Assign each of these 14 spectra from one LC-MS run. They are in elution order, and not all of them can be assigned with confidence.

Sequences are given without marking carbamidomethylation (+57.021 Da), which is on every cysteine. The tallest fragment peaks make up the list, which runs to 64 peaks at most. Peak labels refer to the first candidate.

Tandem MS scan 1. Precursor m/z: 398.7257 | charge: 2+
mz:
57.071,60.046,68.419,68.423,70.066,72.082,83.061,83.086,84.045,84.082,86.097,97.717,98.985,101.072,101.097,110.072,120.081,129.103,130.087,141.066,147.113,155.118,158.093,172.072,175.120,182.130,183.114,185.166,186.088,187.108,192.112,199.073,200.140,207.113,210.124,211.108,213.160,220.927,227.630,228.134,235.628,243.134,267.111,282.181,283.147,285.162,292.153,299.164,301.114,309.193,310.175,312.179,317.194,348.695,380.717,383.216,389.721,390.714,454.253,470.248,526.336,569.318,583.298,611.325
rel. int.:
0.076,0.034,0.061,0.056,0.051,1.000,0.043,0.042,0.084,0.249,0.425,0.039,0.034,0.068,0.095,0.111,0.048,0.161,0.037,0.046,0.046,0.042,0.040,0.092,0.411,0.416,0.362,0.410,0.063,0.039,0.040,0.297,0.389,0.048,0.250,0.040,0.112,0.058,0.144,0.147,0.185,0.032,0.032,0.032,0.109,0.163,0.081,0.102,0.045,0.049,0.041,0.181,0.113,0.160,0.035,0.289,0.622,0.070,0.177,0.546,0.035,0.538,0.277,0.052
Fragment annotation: y_1+ +R at 175.120, y_2+ +H at 312.179, y_3+ +A at 383.216, y_4+ +S at 470.248, y_4++ at 235.628, y_5+ +V at 569.318, y_5++ at 285.162, b_2+ +QV at 228.134, y_1-NH3+ at 158.093, b_2-H2O+ at 210.124, b_2-NH3+ at 211.108, b_3-H2O+ at 309.193, b_3-NH3+ at 310.175, a_1+ at 101.072, a_2+ at 200.140, precursor-H2O++ at 389.721, internal VS at 187.108, imm S at 60.046, imm V at 72.082, imm Q-NH3 at 84.045, imm H at 110.072
Assignment: QVVSAHR 99%
Cleavages seen: 5 of 6

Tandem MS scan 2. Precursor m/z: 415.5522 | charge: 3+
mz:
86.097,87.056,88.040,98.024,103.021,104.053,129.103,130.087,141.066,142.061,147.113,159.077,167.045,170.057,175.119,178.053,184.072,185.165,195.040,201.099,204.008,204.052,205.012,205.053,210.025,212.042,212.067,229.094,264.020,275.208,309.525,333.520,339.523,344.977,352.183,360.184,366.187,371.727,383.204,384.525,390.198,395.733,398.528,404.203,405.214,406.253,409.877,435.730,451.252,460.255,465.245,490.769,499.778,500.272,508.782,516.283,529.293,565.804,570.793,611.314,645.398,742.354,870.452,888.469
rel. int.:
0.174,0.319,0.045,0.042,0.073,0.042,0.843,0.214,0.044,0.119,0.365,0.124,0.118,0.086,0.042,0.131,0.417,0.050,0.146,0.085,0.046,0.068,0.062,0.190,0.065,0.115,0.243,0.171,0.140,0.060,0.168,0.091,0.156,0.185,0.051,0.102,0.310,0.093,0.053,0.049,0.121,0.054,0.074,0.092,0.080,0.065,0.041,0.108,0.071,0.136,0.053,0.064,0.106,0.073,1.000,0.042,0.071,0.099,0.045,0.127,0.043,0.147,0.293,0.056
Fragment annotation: y_1+ +K at 147.113, y_2+ +K at 275.208, y_3+ +M at 406.253, y_6++ +RVE at 395.733, y_7++ +E at 460.255, y_8++ +P at 508.782, y_8+++ at 339.523, y_9++ +N at 565.804, b_2+ +NN at 229.094, y_1-H2O+ at 129.103, y_1-NH3+ at 130.087, y_7-H2O++ at 451.252, y_8-H2O++ at 499.778, y_8-NH3++ at 500.272, b_2-NH3+ at 212.067, a_1+ at 87.056, a_2+ at 201.099, precursor-NH3+++ at 409.877, internal PER at 383.204, internal PERVE at 611.314, internal PERVEM at 742.354, imm M at 104.053
Assignment: NNPERVEMKK 99%
Cleavages seen: 7 of 9

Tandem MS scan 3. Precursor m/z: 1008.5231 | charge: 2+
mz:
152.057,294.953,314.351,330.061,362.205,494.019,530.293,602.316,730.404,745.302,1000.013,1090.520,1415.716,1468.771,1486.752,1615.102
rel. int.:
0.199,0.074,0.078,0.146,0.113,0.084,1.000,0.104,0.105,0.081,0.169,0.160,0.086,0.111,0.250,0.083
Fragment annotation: y_3+ +SQK at 362.205, y_5+ +PA at 530.293, y_7+ +SI at 730.404, b_6+ at 602.316, b_14+ at 1486.752, precursor-NH3++ at 1000.013
Assignment: KSSAEVQQTQQASIPASQK 60%

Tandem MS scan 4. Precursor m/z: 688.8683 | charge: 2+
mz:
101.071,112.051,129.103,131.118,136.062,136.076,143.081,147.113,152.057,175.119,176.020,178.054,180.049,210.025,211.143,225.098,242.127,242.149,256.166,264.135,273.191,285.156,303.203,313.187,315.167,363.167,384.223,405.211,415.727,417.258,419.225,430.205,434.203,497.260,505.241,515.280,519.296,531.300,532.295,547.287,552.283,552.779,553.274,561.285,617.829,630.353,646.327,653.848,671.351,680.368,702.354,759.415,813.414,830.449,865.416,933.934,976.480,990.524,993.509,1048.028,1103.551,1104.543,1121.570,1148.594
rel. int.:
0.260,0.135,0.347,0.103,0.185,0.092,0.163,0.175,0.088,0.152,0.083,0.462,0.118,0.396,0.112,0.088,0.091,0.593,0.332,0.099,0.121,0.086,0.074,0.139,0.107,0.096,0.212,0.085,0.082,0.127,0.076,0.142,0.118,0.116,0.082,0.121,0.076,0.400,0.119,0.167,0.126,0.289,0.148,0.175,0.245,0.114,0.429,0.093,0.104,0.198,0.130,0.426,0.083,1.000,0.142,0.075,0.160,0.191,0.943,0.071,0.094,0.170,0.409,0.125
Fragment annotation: y_1+ +K at 147.113, y_3+ +NR at 417.258, y_4+ +N at 531.300, y_5+ +D at 646.327, y_6+ +I at 759.415, y_7+ +A at 830.449, y_7++ at 415.727, y_8+ +Y at 993.509, y_8++ at 497.260, y_9+ +Q at 1121.570, y_9++ at 561.285, y_10++ +I at 617.829, b_2+ +AA at 143.081, b_3+ +I at 256.166, b_4+ +Q at 384.223, b_5+ +Y at 547.287, y_1-H2O+ at 129.103, y_7-NH3+ at 813.414, y_8-NH3+ at 976.480, y_9-H2O+ at 1103.551, y_9-NH3+ at 1104.543, y_9-H2O++ at 552.283, y_9-NH3++ at 552.779, a_5+ at 519.296, internal IQ at 242.149, internal AIQ at 313.187, internal QYA at 363.167, internal IQY at 405.211, imm Q at 101.071, imm Y at 136.076
Assignment: AAIQYAIDNNRK 99%
Cleavages seen: 9 of 11

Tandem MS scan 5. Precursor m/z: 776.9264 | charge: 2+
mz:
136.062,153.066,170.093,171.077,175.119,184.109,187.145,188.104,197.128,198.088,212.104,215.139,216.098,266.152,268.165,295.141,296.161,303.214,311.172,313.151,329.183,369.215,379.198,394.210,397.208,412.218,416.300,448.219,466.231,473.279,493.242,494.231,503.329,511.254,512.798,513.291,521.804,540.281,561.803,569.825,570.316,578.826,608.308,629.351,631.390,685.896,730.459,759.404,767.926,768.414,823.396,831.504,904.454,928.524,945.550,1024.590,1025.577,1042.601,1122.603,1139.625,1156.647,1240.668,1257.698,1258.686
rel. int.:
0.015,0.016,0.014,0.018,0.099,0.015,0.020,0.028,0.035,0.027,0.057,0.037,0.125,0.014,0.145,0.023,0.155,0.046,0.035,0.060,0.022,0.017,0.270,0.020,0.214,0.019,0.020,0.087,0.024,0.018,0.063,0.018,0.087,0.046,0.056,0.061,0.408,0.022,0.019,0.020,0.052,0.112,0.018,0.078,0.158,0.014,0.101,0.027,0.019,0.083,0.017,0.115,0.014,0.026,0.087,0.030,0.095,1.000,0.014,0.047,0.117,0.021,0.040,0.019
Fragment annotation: y_1+ +R at 175.119, y_2+ +K at 303.214, y_3+ +I at 416.300, y_4+ +S at 503.329, y_5+ +Q at 631.390, y_6+ +V at 730.459, y_7+ +T at 831.504, y_8+ +N at 945.550, y_8++ at 473.279, y_9+ +P at 1042.601, y_9++ at 521.804, y_10+ +N at 1156.647, y_10++ at 578.826, y_11+ +T at 1257.698, y_11++ at 629.351, y_12++ +I at 685.896, b_3+ +(-17.03)-QAI at 296.161, b_4+ +T at 397.208, b_5+ +N at 511.254, b_6+ +P at 608.308, b_8+ +NT at 823.396, y_8-NH3+ at 928.524, y_9-H2O+ at 1024.590, y_9-NH3+ at 1025.577, y_9-H2O++ at 512.798, y_9-NH3++ at 513.291, y_10-NH3+ at 1139.625, y_10-H2O++ at 569.825, y_10-NH3++ at 570.316, y_11-NH3+ at 1240.668, b_4-H2O+ at 379.198, b_5-H2O+ at 493.242, b_5-NH3+ at 494.231, b_9-H2O+ at 904.454, a_3+ at 268.165, a_4+ at 369.215, precursor-H2O++ at 767.926, precursor-NH3++ at 768.414, internal NP-CO at 184.109, internal IT-CO at 187.145, internal TN-CO at 188.104, internal IT-H2O at 197.128, internal TN-H2O at 198.088, internal NP at 212.104, internal IT at 215.139, internal TN at 216.098, internal TNP-H2O at 295.141, internal ITN-H2O at 311.172, internal TNP at 313.151, internal ITN at 329.183, internal PNTV at 412.218, internal PNTVQ at 540.281
Assignment: (-17.03)-QAITNPNTVQSIKR 99%
Cleavages seen: 12 of 13

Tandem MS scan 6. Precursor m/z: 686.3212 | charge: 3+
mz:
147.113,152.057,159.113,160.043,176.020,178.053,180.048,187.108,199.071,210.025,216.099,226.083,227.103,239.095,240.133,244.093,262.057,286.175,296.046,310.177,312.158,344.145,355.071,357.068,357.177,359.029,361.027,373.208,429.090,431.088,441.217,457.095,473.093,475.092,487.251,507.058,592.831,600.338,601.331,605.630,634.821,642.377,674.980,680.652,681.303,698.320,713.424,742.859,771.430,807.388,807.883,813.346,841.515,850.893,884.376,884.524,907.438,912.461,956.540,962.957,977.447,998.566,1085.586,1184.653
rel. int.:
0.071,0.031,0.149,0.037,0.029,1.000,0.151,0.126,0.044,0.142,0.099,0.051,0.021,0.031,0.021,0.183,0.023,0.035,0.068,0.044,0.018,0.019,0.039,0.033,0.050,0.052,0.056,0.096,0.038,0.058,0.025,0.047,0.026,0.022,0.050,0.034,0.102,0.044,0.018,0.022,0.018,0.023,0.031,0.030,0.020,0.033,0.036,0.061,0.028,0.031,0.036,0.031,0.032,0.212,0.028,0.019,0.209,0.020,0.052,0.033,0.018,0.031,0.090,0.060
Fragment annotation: y_1+ +K at 147.113, y_2+ +Y at 310.177, y_3+ +M at 441.217, y_5+ +QE at 698.320, y_6+ +D at 813.346, y_7+ +A at 884.376, y_10++ +KQK at 634.821, y_12++ +SE at 742.859, y_14++ +SE at 850.893, y_15++ +L at 907.438, b_2+ +NE at 244.093, b_3+ +L at 357.177, y_16-H2O++ at 962.957, b_2-H2O+ at 226.083, a_2+ at 216.099, precursor-NH3+++ at 680.652
Assignment: NELSESEKQKADQEMYK 99%
Cleavages seen: 10 of 16

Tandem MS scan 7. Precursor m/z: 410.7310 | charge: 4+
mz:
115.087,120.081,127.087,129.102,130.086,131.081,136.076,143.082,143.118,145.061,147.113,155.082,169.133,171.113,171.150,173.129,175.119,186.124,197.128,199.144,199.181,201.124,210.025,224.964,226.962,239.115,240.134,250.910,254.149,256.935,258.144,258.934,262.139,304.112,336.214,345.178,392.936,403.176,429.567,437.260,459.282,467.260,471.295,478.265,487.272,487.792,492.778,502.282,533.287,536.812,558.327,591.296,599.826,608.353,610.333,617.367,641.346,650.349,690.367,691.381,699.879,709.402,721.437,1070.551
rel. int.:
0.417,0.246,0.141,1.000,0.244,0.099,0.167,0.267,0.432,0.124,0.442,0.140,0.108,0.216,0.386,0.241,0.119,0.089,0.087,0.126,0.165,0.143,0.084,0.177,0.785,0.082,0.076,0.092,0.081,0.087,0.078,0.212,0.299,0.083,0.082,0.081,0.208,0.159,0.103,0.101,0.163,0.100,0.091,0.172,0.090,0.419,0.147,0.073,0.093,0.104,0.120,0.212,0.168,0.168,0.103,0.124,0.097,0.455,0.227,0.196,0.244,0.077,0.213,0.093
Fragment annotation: y_1+ +K at 147.113, y_2+ +D at 262.139, y_5+ +SIE at 591.296, y_6+ +V at 690.367, y_8++ +HK at 478.265, y_9+ +D at 1070.551, y_10++ +K at 599.826, y_11++ +T at 650.349, y_12++ +V at 699.879, b_2+ +AA at 143.082, y_1-H2O+ at 129.102, y_1-NH3+ at 130.086, y_11-H2O++ at 641.346, b_9-NH3++ at 467.260, a_2+ at 115.087, internal TKD at 345.178
Assignment: AAVVTKDHKVSIEDK 99%
Cleavages seen: 10 of 14

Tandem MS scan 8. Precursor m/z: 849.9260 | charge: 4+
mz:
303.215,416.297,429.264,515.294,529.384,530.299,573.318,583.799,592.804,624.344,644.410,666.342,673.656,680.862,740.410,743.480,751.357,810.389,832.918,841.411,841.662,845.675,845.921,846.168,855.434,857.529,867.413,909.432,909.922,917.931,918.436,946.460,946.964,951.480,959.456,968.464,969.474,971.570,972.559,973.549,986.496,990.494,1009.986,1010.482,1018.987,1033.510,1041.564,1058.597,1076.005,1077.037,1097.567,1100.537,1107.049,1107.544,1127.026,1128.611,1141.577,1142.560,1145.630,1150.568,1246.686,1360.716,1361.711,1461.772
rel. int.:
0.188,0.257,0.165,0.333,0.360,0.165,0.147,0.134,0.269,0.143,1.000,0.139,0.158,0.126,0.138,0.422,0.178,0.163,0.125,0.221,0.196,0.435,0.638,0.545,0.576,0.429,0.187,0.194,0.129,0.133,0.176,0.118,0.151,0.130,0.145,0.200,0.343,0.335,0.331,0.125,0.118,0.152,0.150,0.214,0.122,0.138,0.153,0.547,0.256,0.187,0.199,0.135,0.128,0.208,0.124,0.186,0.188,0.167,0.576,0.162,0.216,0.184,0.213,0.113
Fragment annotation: y_2+ +KR at 303.215, y_3+ +L at 416.297, y_4+ +I at 529.384, y_5+ +D at 644.410, y_6+ +V at 743.480, y_7+ +N at 857.529, y_7++ at 429.264, y_8+ +N at 971.570, y_9+ +S at 1058.597, y_10+ +S at 1145.630, y_10++ at 573.318, y_11+ +T at 1246.686, y_12+ +N at 1360.716, y_12++ at 680.862, y_13+ +T at 1461.772, y_19++ at 1033.510, y_20++ +F at 1107.049, y_21++ +S at 1150.568, b_5+ at 515.294, b_7+ +PQ at 740.410, b_8+ +D at 855.434, b_9+ +N at 969.474, b_10+ +K at 1097.567, b_11++ +S at 592.804, b_12++ +F at 666.342, b_15++ +SSN at 810.389, b_16++ +N at 867.413, b_17++ +T at 917.931, b_18++ +T at 968.464, b_19++ +T at 1018.987, b_20++ +N at 1076.005, b_21+++ +T at 751.357, b_26+++ at 918.436, y_9-NH3+ at 1041.564, y_10-NH3+ at 1128.611, b_9-H2O+ at 951.480, b_11-H2O++ at 583.799, b_17-NH3++ at 909.432, b_18-H2O++ at 959.456, b_19-H2O++ at 1009.986, b_19-NH3++ at 1010.482, precursor-NH3++++ at 845.675, precursor-NH3++++ 13C at 845.921, precursor-NH3++++ 13C2 at 846.168, y_20++ 13C at 1107.544, y_12+ 13C at 1361.711
Assignment: VATSRPQDNKSFSSNNTTTNTSSNNVDILKR 99%
Cleavages seen: 22 of 30

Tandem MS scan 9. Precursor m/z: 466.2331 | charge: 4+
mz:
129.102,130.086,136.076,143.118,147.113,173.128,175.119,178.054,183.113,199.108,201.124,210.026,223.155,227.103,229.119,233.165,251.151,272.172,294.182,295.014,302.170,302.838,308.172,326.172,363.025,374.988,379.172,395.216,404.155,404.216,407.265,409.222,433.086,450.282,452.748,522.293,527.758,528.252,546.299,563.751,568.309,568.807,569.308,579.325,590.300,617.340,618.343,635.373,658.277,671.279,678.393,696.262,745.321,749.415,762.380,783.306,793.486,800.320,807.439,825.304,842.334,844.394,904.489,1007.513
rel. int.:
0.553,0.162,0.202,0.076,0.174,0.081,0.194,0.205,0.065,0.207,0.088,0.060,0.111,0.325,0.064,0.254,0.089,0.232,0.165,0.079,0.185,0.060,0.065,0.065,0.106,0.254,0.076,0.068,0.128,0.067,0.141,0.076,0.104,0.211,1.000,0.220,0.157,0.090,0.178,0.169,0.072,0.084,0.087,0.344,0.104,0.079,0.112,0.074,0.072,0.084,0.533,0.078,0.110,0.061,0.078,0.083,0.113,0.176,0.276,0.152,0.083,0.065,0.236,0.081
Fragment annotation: y_1+ +R at 175.119, y_3+ +FK at 450.282, y_4+ +E at 579.325, y_5+ +V at 678.393, y_6+ +E at 807.439, y_7+ +P at 904.489, y_7++ at 452.748, y_7+++ at 302.170, b_14++ at 844.394, y_6-H2O++ at 395.216, b_7-NH3+ at 842.334, internal EVP at 326.172, imm Y at 136.076
Assignment: NSVHYEEVPEVEFKR 90%
Cleavages seen: 6 of 14

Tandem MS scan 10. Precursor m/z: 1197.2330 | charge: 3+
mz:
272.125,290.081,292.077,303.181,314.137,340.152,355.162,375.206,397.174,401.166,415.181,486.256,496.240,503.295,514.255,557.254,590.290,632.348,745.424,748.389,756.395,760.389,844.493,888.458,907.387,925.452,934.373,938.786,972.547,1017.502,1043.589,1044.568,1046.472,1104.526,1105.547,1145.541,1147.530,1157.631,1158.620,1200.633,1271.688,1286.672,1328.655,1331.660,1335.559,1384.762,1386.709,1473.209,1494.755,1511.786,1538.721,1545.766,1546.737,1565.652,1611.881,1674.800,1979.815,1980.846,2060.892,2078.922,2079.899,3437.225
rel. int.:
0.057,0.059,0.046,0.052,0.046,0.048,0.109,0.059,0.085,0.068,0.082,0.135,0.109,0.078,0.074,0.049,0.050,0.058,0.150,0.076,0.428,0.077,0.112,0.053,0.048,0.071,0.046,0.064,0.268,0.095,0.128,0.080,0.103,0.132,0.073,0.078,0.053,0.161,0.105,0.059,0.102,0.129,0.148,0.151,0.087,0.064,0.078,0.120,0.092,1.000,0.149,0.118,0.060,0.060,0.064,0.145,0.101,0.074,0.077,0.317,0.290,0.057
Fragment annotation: y_3+ +GAR at 303.181, y_5+ +SL at 503.295, y_6+ +E at 632.348, y_7+ +I at 745.424, y_8+ +V at 844.493, y_10+ +GA at 972.547, y_11+ +A at 1043.589, y_12+ +N at 1157.631, y_13+ +E at 1286.672, y_15+ +PQ at 1511.786, y_15++ at 756.395, y_24++ at 1328.655, y_26++ +CE at 1473.209, y_27++ +M at 1538.721, b_4+ at 415.181, b_5+ +V at 514.255, b_8+ +MCE at 934.373, b_16+ at 1979.815, b_17+ +V at 2078.922, y_15-NH3+ at 1494.755, b_3-H2O+ at 340.152, b_4-H2O+ at 397.174, b_5-H2O+ at 496.240, b_17-H2O+ at 2060.892, a_5+ at 486.256, internal DGV at 272.125, internal CE at 290.081, internal MC at 292.077, internal PQE at 355.162
Assignment: EIDGVMCEPFERVQCEVPQENAGAVIESLGAR 90%
Cleavages seen: 15 of 31
Likely also present: NLFTGWEDVNLSEQGINEATR/2 at m/z 1197.07, with b_3+ at 375.206, y_5+ at 590.290, y_8+ at 888.458, y_9+ at 1017.502, y_10+ at 1104.526, y_12+ at 1331.660, y_15+ at 1674.800

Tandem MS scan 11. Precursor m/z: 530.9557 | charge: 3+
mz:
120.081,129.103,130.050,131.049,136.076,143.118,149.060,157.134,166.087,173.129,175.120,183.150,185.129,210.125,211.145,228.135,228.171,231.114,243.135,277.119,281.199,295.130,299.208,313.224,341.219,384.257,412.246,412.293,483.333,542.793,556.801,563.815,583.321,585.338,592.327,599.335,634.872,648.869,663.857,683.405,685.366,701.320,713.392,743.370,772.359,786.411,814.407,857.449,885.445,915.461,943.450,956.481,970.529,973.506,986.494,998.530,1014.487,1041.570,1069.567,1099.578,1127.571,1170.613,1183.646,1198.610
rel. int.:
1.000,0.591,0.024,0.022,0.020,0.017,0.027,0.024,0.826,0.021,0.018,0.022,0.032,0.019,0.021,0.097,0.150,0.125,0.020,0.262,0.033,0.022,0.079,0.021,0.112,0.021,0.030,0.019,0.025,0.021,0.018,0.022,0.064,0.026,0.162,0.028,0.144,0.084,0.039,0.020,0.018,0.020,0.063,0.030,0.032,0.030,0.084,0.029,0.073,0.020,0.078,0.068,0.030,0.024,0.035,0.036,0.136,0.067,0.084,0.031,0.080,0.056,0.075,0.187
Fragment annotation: y_1+ +F at 166.087, y_2+ +E at 295.130, b_2+ +VK at 228.171, b_3+ +A at 299.208, b_4+ +L at 412.293, b_5+ +A at 483.333, b_7+ +EA at 683.405, b_11++ at 563.815, b_12+ +G at 1183.646, b_12++ at 592.327, b_13++ +L at 648.869, b_14++ +E at 713.392, y_2-H2O+ at 277.119, b_2-NH3+ at 211.145, b_3-H2O+ at 281.199, b_12-H2O++ at 583.321, internal AL-CO at 157.134, internal AL at 185.129, internal LE at 243.135, internal KAL at 313.224, imm F at 120.081
Assignment: VKALAEAARESGLEF 95%
Cleavages seen: 9 of 14

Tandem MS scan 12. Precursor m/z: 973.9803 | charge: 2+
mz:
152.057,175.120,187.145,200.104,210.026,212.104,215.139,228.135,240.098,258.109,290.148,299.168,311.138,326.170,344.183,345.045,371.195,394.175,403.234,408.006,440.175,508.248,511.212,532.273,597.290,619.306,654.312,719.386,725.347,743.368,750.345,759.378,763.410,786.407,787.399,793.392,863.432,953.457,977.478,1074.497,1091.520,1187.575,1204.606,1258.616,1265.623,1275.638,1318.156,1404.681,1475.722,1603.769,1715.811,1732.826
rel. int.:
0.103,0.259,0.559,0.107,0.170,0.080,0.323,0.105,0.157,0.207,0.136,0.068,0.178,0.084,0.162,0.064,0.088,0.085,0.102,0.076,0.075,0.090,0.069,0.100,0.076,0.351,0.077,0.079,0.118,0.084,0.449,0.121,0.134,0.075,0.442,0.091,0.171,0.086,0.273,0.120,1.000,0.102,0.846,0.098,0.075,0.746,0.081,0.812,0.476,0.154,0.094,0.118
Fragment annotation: y_1+ +R at 175.120, y_2+ +D at 290.148, y_3+ +L at 403.234, y_4+ +E at 532.273, y_5+ +S at 619.306, y_6+ +M at 750.345, y_7+ +I at 863.432, y_8+ +N at 977.478, y_9+ +N at 1091.520, y_10+ +L at 1204.606, y_11+ +A at 1275.638, y_12+ +E at 1404.681, y_13+ +A at 1475.722, y_14+ +Q at 1603.769, y_15+ +E at 1732.826, b_2+ +TI at 215.139, b_3+ +E at 344.183, b_7+ at 743.368, y_9-NH3+ at 1074.497, y_10-NH3+ at 1187.575, y_11-NH3+ at 1258.616, y_14-H2O++ at 793.392, y_15-NH3+ at 1715.811, b_3-H2O+ at 326.170, b_6-H2O+ at 654.312, b_7-H2O+ at 725.347, b_9-NH3+ at 953.457, a_2+ at 187.145, internal QA at 200.104, internal LN at 228.135, internal EQ-H2O at 240.098, internal EQ at 258.109, internal IEQ at 371.195
Assignment: TIEQAEALNNIMSELDR 99%
Cleavages seen: 15 of 16

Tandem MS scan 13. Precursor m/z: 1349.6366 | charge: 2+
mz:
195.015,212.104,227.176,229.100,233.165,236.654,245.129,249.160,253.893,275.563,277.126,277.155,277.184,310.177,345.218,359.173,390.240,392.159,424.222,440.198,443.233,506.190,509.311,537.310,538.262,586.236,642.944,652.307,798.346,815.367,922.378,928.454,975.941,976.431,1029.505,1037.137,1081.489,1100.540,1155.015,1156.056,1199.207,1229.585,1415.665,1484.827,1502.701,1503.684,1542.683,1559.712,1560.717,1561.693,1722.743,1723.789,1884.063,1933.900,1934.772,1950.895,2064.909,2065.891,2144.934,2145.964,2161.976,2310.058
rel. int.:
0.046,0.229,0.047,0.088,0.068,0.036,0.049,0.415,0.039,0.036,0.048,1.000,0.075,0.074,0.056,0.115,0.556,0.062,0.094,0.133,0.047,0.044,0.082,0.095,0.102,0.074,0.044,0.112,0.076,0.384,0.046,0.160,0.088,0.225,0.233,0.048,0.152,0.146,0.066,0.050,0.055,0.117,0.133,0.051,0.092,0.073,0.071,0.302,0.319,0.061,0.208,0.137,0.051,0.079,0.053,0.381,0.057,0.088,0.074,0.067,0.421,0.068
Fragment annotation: y_2+ +YK at 310.177, y_3+ +N at 424.222, y_4+ +N at 538.262, y_5+ +N at 652.307, y_6+ +Y at 815.367, y_7+ +I at 928.454, y_8+ +T at 1029.505, y_9+ +A at 1100.540, y_10+ +E at 1229.585, y_11+ +W at 1415.665, y_12+ +S at 1502.701, y_13+ +G at 1559.712, y_16+ +PMY at 1950.895, y_16++ at 975.941, y_17+ +N at 2064.909, y_18+ +P at 2161.976, y_18++ at 1081.489, y_19++ +F at 1155.015, b_2+ +YI at 277.155, b_3+ +I at 390.240, b_4+ +F at 537.310, y_6-NH3+ at 798.346, y_13-NH3+ at 1542.683, y_18-NH3+ at 2144.934, a_2+ at 249.160, a_4+ at 509.311, internal PN at 212.104, internal II at 227.176, internal PM at 229.100, internal FP at 245.129, internal FPN at 359.173, internal YNN at 392.159, internal PNPM at 440.198, y_13+ 13C at 1560.717
Assignment: YIIFPNPMYGSWEATIYNNNYK 99%
Cleavages seen: 17 of 21

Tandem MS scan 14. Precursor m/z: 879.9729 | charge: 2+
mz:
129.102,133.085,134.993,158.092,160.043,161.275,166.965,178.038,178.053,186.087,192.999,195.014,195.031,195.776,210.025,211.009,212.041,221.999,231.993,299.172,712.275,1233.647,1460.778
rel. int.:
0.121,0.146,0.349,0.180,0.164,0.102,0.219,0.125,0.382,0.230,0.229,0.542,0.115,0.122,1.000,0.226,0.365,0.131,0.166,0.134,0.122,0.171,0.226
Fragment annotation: y_11+ at 1233.647, y_13+ +NL at 1460.778, b_2+ +NA at 186.087, b_3+ +I at 299.172, a_2+ at 158.092
Assignment: NAINLLQAFLEGDKNV 60%

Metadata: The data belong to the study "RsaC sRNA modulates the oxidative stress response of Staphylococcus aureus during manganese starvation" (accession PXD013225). Organism of origin: Staphylococcus aureus. The study examines how the atypical small RNA RsaC of Staphylococcus aureus controls the oxidative stress response, manganese import and nutritional immunity. Label-free proteomics compared cytoplasmic proteins of tested strains grown for 6 h in BHI or in manganese-depleted (chelex-treated) BHI with or without added MnCl2. Conditions of this sample: material: cytoplasmic proteins; method: label-free nanoLC-MS/MS. Proteins were proteolysed with trypsin.